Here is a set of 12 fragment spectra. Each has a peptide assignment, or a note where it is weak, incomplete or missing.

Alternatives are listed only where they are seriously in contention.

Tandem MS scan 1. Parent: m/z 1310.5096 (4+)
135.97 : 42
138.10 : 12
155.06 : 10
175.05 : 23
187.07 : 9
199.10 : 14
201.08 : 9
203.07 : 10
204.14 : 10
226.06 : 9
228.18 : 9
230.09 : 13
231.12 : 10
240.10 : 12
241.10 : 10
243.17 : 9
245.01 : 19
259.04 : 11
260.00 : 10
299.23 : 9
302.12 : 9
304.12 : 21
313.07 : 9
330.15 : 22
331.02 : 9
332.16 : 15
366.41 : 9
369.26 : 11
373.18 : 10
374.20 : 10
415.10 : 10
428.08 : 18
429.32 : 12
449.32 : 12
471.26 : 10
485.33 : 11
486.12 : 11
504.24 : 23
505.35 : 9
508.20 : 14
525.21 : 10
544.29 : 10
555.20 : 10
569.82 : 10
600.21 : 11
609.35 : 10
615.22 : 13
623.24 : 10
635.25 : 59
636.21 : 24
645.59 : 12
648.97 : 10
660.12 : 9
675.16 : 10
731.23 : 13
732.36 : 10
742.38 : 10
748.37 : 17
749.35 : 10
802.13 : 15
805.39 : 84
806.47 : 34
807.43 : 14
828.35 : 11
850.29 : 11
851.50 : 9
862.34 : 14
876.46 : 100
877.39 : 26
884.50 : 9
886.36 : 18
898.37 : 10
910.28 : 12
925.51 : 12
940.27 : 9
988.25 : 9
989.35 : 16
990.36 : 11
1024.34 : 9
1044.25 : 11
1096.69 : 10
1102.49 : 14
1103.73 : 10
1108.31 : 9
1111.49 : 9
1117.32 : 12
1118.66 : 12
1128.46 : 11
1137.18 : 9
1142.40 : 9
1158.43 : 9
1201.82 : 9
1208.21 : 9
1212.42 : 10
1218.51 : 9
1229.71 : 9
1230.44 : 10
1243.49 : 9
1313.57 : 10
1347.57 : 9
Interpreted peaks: nothing assigned
Top candidate: no confident match

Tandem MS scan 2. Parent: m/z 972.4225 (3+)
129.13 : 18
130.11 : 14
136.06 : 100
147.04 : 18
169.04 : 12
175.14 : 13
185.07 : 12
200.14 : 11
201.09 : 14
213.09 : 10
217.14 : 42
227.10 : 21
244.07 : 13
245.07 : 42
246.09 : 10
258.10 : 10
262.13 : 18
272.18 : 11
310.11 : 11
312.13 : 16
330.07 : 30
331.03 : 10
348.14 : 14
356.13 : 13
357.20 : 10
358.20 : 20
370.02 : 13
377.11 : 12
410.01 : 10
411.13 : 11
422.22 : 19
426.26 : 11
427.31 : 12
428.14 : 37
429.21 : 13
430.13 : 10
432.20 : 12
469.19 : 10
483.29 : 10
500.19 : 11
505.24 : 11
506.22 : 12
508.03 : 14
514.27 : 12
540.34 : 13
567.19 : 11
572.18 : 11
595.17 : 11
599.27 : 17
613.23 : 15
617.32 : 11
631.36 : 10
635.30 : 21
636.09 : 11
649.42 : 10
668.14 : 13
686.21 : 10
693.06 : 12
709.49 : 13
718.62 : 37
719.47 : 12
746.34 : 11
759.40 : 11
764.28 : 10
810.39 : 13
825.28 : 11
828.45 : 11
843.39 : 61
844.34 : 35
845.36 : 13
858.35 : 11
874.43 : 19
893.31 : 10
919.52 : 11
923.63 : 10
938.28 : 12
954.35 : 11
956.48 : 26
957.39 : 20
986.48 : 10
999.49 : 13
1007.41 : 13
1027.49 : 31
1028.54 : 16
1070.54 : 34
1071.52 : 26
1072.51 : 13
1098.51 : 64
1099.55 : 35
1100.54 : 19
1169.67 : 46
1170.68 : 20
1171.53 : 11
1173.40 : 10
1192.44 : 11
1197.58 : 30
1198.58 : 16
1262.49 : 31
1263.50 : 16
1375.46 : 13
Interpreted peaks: 147.04 (y1 +K), 262.13 (y2 +D), 377.11 (y3 +D), 506.22 (y4 +E), 635.30 (y5 +E), 764.28 (y6 +E), 893.31 (y7 +E), 1007.41 (y8 +N), 136.06 (b2(2+) +IR), 599.27 (b5 +AEE), 843.39 (b7 +ED), 422.22 (b7(2+)), 956.48 (b8 +L), 1027.49 (b9 +A), 514.27 (b9(2+)), 1098.51 (b10 +A), 1197.58 (b11 +V), 954.35 (b17(2+)), 129.13 (y1-H2O), 245.07 (y2-NH3), 1262.49 (y11-H3PO4), 999.49 (a9), 1070.54 (a10), 844.34 (b7 13C), 1028.54 (b9 13C), 1099.55 (b10 13C), 1198.58 (b11 13C), 1263.50 (y11-H3PO4 13C)
Top candidate: IRAEEEDLAAVPFLAS(+79.97)DNEEEEDDK picked at isotope +1
Estimated probability: 99%
Theoretical neutral mass: 2913.2441 Da; Matched intensity: 42%; Bonds covered: 15 of 24; Residues the ladder does not order: I1-R2, A3-E5, E6-D7, P12-D17

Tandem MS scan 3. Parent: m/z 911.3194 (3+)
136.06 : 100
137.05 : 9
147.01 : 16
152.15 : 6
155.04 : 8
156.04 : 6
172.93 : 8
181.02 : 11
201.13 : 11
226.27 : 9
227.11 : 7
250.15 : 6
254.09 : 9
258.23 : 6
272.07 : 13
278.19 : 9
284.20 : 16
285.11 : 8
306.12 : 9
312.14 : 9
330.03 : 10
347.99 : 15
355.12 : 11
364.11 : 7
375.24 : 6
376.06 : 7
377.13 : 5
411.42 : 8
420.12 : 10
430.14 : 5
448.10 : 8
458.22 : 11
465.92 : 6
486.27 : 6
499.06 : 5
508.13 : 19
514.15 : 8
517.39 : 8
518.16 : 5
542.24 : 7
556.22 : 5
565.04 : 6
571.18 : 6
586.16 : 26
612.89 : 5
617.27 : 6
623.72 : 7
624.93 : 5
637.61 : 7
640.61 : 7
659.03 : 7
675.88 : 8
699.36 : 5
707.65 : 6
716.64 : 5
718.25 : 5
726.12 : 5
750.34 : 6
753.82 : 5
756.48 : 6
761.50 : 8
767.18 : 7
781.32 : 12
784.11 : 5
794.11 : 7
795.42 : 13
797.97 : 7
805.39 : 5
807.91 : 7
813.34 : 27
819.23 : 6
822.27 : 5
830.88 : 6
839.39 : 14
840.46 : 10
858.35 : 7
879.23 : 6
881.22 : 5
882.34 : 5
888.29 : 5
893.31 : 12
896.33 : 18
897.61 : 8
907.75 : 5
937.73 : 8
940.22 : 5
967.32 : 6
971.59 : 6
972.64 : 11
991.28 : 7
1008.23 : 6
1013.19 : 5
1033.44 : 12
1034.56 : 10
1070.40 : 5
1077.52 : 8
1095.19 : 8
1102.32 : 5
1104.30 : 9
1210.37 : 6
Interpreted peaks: nothing assigned
Top candidate: no reliable match

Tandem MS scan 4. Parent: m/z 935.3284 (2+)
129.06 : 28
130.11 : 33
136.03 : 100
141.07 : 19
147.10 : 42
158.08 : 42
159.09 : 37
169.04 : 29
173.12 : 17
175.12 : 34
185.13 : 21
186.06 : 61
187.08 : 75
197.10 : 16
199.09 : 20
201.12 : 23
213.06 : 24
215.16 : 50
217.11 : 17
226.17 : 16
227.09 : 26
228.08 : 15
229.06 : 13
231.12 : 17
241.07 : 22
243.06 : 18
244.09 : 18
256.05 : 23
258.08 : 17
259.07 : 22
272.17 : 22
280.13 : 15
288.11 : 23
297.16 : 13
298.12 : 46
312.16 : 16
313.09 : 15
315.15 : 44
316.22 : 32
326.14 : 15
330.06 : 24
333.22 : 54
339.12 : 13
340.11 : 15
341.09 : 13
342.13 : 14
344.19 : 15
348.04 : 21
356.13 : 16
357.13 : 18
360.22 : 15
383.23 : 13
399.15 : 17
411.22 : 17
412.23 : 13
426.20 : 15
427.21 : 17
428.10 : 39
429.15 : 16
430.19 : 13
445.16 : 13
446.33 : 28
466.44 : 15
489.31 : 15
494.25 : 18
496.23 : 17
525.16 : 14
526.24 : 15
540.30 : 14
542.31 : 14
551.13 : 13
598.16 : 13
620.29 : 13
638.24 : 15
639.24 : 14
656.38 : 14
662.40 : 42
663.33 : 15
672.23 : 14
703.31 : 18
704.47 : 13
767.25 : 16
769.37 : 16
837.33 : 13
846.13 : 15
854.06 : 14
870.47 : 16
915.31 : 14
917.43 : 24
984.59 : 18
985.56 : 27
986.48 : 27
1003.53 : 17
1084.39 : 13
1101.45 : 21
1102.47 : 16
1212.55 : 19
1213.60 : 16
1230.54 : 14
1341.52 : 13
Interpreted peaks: 147.10 (y1 +K), 333.22 (y2 +W), 446.33 (y3 +L), 662.40 (y5 +SE), 186.06 (b2 +NA), 315.15 (b3 +E), 130.11 (y1-NH3), 917.43 (y8-H3PO4), 1084.39 (y9-H3PO4), 169.04 (b2-NH3), 297.16 (b3-H2O), 298.12 (b3-NH3), 426.20 (b4-H2O), 427.21 (b4-NH3), 837.33 (b7-H2O), 158.08 (a2), 159.09 (Imm-W), 663.33 (y5 13C)
Top candidate: NAEEEDS(+79.97)AS(+79.97)DSELWK
Estimated probability: 95%
Theoretical neutral mass: 1868.6391 Da; Matched intensity: 26%; Bonds covered: 6 of 14; Residues the ladder does not order: N1-A2, E4-D10, S11-E12

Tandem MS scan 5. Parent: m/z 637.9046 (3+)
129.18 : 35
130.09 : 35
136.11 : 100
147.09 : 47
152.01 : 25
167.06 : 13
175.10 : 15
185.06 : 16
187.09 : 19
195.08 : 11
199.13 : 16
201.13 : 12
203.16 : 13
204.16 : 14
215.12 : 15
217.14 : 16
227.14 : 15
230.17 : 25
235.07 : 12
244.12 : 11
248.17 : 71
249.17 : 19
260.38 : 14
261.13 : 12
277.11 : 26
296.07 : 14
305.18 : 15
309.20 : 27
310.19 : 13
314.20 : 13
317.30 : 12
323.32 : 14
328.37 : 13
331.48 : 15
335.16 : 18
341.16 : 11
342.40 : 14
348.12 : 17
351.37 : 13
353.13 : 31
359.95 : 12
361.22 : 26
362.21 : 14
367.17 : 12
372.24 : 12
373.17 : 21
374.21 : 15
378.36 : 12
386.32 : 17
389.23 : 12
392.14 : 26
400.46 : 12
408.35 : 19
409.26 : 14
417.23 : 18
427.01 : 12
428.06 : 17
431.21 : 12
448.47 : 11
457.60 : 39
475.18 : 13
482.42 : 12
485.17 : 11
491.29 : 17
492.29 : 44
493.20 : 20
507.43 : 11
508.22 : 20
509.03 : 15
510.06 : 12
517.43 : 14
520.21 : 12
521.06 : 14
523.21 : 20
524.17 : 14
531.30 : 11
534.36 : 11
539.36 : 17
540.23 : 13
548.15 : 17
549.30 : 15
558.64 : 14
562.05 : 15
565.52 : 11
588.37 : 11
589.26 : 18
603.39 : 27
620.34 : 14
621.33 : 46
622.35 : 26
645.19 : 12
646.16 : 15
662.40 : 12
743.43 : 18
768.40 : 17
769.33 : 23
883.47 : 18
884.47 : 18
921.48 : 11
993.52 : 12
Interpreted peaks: 147.09 (y1 +K), 248.17 (y2 +T), 361.22 (y3 +I), 492.29 (y4 +M), 621.33 (y5 +E), 768.40 (y6 +F), 353.13 (b3 +SQH), 520.21 (b4 +S(+79.97)), 129.18 (y1-H2O), 130.09 (y1-NH3), 230.17 (y2-H2O), 335.16 (b3-H2O), 646.16 (b6-H3PO4 or b11(2+)), 883.47 (y7 or b15(2+)), 493.20 (y4 13C)
Top candidate: SQHS(+79.97)S(+79.97)GNGNDFEMITK
Estimated probability: 55%
Other candidates: S(+79.97)QHSS(+79.97)GNGNDFEMITK (35%); S(+79.97)QHS(+79.97)SGNGNDFEMITK (10%)
These differ only in where the modification sits.

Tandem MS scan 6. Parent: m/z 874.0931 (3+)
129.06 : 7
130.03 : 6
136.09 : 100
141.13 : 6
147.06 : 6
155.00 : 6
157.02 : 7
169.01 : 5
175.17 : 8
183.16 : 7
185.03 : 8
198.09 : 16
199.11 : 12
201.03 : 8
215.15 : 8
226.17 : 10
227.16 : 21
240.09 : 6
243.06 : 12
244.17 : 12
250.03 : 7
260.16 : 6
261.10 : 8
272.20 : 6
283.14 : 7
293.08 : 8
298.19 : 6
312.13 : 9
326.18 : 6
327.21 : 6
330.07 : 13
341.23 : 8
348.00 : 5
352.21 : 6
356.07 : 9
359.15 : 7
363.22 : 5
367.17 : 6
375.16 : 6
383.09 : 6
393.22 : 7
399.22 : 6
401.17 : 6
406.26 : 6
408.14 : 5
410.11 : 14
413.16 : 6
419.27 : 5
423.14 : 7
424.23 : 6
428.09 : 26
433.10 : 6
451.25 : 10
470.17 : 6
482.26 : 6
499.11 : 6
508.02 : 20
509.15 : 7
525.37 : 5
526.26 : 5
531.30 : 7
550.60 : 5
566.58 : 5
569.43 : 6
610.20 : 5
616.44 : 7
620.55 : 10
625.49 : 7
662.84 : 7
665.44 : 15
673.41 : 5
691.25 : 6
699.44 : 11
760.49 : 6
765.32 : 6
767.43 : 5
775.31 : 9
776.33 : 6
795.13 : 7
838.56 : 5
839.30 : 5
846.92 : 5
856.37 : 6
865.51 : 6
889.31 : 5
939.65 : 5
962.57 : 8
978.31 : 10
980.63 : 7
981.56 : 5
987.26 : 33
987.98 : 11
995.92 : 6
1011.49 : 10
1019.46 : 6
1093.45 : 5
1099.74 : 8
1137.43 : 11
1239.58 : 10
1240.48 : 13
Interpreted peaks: nothing assigned
Top candidate: not identified

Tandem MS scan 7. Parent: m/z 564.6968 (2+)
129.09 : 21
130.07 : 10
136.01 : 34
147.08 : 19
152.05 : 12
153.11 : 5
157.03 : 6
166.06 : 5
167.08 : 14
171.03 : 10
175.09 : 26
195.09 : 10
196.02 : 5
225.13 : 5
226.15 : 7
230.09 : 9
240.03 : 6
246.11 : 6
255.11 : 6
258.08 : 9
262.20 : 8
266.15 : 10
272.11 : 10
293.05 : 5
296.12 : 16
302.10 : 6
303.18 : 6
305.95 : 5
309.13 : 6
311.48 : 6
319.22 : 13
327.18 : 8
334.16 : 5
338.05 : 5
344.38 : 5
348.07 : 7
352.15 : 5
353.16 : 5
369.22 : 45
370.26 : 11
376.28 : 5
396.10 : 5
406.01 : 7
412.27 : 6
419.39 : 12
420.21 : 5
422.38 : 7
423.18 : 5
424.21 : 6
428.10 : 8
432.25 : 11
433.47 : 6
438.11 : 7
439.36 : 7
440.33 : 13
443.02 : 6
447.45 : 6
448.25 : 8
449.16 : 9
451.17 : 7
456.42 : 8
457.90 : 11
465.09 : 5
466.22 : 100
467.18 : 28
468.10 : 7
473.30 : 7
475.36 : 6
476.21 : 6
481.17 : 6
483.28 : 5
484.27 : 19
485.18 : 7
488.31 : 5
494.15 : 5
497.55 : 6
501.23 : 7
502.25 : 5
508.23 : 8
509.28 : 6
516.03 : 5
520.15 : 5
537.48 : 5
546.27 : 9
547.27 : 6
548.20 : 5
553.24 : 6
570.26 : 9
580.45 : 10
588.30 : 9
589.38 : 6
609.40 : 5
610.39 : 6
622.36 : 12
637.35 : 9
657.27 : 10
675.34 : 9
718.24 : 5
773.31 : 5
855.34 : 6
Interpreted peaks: nothing assigned
Top candidate: no confident match

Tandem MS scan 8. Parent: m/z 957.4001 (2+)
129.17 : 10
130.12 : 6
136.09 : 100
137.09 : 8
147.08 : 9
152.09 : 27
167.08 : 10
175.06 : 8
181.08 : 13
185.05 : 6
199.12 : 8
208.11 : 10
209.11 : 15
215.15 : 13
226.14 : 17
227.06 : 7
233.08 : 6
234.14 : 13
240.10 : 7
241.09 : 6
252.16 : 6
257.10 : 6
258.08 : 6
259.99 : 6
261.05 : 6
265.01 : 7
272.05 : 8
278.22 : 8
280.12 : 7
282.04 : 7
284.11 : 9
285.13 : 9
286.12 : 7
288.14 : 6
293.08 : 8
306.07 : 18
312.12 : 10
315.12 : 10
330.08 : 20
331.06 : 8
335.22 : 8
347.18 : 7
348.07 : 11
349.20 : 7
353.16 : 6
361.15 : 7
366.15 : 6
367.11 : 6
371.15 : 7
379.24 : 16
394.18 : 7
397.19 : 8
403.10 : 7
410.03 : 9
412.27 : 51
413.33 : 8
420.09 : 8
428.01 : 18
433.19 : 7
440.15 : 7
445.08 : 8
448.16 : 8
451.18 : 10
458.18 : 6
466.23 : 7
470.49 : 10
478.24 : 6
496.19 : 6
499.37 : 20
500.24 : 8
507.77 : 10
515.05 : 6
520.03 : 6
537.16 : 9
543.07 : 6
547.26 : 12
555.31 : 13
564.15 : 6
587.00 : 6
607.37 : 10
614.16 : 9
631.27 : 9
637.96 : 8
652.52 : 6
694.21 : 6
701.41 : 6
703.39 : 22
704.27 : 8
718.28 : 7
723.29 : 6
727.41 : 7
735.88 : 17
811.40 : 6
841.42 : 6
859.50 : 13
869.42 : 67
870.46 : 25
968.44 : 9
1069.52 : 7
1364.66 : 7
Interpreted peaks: 315.12 (y3 +PAK), 412.27 (y4 +P), 499.37 (y5 +S), 614.16 (y6 +D), 701.41 (y7 +S), 869.42 (y9 +PA), 968.44 (y10 +V), 1069.52 (y11 +T), 175.06 (b2 +SS), 129.17 (y1-H2O), 394.18 (y4-H2O), 285.13 (b3-H2O), 147.08 (y1 or a2), 413.33 (y4 13C), 500.24 (y5 13C), 870.46 (y9 13C)
Top candidate: SSQPS(+79.97)PT(+79.97)TVPASDSPPAK
Estimated probability: 60%
Other candidates: SSQPS(+79.97)PTT(+79.97)VPASDSPPAK (15%); SS(+79.97)QPS(+79.97)PTTVPASDSPPAK (10%); S(+79.97)SQPS(+79.97)PTTVPASDSPPAK (5%)
These differ only in where the modification sits.

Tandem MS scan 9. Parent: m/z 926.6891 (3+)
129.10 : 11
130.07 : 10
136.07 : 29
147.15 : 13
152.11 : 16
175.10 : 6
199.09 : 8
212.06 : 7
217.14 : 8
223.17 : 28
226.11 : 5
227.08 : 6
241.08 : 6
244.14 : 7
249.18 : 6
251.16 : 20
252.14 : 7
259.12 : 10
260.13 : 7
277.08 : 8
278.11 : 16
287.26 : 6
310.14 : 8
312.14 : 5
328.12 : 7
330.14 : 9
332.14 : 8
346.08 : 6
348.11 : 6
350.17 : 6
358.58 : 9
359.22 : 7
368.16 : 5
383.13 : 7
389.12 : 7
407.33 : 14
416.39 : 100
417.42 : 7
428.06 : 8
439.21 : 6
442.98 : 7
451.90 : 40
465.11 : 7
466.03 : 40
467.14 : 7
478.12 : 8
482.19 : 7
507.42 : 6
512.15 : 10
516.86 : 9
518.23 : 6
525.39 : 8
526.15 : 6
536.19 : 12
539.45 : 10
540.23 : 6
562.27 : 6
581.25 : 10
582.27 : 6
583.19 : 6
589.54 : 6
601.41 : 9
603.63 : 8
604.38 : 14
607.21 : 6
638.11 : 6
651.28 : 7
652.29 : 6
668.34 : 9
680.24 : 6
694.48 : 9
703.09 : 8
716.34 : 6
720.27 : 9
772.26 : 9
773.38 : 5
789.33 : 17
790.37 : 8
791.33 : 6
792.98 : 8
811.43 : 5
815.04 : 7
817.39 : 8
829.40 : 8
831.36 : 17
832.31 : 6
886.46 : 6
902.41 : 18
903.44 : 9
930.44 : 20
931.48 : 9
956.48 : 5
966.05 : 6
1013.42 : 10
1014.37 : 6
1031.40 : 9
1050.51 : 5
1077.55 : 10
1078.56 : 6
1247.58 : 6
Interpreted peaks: 147.15 (y1 +K), 278.11 (y2 +M), 536.19 (y4 +EE), 651.28 (y5 +D), 251.16 (b2 +HI), 350.17 (b3 +V), 601.41 (b5 +NH), 716.34 (b6 +D), 831.36 (b7 +D), 416.39 (b7(2+)), 930.44 (b8 +V), 466.03 (b8(2+)), 1077.55 (b9 +F), 539.45 (b9(2+)), 668.34 (b11(2+) +EE), 129.10 (y1-H2O), 720.27 (y6-H3PO4), 223.17 (a2), 902.41 (a8), 407.33 (y3 or b7-H2O(2+)), 832.31 (b7 13C), 931.48 (b8 13C), 1078.56 (b9 13C)
Top candidate: HIVNHDDVFEESEELS(+79.97)S(+79.97)DEEMK
Estimated probability: 55%
Other candidates: HIVNHDDVFEES(+79.97)EELSS(+79.97)DEEMK (20%); HIVNHDDVFEES(+79.97)EELS(+79.97)SDEEMK (20%)
These differ only in where the modification sits.

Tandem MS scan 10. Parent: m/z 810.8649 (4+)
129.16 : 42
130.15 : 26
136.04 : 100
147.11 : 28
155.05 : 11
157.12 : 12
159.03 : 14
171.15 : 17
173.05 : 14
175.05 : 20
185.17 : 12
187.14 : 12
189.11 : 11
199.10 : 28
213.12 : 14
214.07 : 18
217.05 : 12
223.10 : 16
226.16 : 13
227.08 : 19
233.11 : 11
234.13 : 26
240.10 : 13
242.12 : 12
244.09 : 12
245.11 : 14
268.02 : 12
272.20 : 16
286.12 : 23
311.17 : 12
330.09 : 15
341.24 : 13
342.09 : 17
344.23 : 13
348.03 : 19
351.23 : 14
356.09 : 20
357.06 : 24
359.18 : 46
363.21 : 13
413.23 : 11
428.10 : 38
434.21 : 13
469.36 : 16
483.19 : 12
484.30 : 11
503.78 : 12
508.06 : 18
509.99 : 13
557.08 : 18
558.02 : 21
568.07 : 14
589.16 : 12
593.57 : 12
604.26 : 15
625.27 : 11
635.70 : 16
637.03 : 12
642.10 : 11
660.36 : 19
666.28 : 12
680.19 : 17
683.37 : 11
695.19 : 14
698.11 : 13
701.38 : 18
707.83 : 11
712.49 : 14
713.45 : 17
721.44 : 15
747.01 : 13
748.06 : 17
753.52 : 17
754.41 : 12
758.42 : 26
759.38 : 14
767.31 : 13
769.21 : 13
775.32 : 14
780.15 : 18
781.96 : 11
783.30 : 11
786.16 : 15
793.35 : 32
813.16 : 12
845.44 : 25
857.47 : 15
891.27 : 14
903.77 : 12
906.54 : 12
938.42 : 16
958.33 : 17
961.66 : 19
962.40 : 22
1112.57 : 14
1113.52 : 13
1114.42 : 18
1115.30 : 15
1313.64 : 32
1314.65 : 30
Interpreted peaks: 147.11 (y1 +K), 234.13 (y2 +S), 363.21 (y3 +E), 434.21 (y4 +A), 604.26 (y6 +GL), 701.38 (y7 +P), 758.42 (y8 +G), 845.44 (y9 +S), 1313.64 (y13), 938.42 (y18(2+)), 217.05 (b2 +ES), 793.35 (b14(2+)), 129.16 (y1-H2O), 199.10 (b2-H2O), 286.12 (b3-H3PO4), 189.11 (a2), 356.09 (a3), 683.37 (y7-H2O or b12(2+)), 136.04 (Imm-Y), 759.38 (y8 13C), 1314.65 (y13 13C)
Top candidate: ESS(+79.97)ATSSQRSS(+79.97)PYGTLKPEEISGPGLAESK
Estimated probability: 15%
Other candidates: ESSATS(+79.97)SQRSS(+79.97)PYGTLKPEEISGPGLAESK (15%); ESSATSS(+79.97)QRSS(+79.97)PYGTLKPEEISGPGLAESK (10%); ESSAT(+79.97)SSQRSS(+79.97)PYGTLKPEEISGPGLAESK (10%)
These differ only in where the modification sits.

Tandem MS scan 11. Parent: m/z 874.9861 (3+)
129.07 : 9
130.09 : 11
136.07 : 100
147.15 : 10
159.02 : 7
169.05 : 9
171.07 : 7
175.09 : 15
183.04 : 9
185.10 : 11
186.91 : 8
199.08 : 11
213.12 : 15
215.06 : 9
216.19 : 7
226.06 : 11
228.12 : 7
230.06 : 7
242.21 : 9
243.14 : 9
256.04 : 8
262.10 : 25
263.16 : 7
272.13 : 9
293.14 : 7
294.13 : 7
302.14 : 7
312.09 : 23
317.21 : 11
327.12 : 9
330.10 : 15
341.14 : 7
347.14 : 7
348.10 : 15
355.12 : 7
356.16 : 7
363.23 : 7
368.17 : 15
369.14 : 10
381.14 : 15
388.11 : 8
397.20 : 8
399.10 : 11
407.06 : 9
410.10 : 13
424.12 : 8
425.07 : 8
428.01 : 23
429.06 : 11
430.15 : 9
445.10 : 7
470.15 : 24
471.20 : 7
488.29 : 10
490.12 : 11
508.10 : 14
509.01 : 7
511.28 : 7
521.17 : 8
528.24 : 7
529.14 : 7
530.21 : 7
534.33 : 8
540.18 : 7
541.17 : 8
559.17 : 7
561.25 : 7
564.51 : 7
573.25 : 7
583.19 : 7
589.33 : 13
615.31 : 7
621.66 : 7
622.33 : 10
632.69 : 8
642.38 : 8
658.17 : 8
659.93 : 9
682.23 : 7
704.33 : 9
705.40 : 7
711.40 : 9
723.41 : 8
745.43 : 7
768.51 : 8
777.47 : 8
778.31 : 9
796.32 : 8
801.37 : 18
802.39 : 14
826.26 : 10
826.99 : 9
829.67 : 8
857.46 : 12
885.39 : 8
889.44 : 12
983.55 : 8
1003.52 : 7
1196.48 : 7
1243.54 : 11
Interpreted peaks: 175.09 (y1 +R), 262.10 (y2 +S), 490.12 (y4 +LD), 589.33 (y5 +V), 704.33 (y6 +D), 801.37 (y7 +P), 1003.52 (y9 +DS), 745.43 (y13(2+)), 226.06 (b2 +KP), 341.14 (b3 +D), 171.07 (b3(2+)), 573.25 (b5-H3PO4), 583.19 (b9-H3PO4(2+)), 136.07 (Imm-Y)
Top candidate: KPDYS(+79.97)S(+79.97)S(+79.97)EEELDDSPDVLDSR
Estimated probability: 65%
Other candidates: KPDY(+79.97)S(+79.97)S(+79.97)SEEELDDSPDVLDSR (5%); KPDYS(+79.97)SS(+79.97)EEELDDS(+79.97)PDVLDSR (5%); KPDY(+79.97)S(+79.97)SS(+79.97)EEELDDSPDVLDSR (5%)
These differ only in where the modification sits.

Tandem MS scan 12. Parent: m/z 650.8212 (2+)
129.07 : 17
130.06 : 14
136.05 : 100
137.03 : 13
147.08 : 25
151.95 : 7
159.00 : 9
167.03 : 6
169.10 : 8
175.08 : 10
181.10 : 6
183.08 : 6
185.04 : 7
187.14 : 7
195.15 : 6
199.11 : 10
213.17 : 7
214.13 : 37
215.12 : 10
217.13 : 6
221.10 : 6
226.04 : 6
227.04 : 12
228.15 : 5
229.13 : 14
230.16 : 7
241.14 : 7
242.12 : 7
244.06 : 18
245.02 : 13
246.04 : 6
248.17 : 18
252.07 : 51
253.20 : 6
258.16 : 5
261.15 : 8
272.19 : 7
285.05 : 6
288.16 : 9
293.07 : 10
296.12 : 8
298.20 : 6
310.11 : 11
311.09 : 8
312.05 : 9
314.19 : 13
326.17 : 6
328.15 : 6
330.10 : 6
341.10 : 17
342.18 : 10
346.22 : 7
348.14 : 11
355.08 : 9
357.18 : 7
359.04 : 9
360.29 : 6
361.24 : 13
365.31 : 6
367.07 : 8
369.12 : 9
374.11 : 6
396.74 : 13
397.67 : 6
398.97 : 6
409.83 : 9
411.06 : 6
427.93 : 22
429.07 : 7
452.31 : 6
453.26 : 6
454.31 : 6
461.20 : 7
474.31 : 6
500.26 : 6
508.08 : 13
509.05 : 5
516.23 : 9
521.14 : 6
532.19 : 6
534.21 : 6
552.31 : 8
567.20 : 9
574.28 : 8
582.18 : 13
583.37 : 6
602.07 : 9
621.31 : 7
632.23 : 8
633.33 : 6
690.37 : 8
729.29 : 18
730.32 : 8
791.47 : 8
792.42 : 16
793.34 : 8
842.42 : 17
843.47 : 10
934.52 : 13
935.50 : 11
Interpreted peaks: nothing assigned
Top candidate: none found

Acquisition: Sample organism: Mus musculus. Instrument used: Orbitrap Fusion Lumos. MS2 resolution: low (0.5 m/z tolerance).